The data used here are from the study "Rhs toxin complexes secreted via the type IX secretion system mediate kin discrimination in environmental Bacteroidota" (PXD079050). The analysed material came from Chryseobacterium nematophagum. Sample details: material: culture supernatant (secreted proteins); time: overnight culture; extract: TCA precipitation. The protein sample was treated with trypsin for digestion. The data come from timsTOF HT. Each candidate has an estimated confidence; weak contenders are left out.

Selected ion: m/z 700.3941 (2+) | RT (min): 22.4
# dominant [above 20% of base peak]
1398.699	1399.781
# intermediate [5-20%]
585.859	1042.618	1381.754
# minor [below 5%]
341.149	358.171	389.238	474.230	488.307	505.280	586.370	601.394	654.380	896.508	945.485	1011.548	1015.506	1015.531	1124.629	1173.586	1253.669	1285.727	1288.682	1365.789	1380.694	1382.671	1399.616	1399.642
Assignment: NDKPKTDIVLEK
How sure: 0.99
Calculated mass: 1398.7718 Da | Precursor mass error: +1.3 ppm | Explained intensity: 68% | Bond coverage: 8 of 11 | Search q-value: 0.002 | Observed mass: 1398.774 Da | Specificity: one end was not made by the enzyme
Identified fragments: 341.149 (b3-NH3); 358.171 (b3); 389.238 (y3); 488.307 (y4); 585.859 (y10++); 601.394 (y5); 1011.548 (b9); 1042.618 (y9); 1124.629 (b10); 1253.669 (b11); 1285.727 (y11); 1399.781 (parent)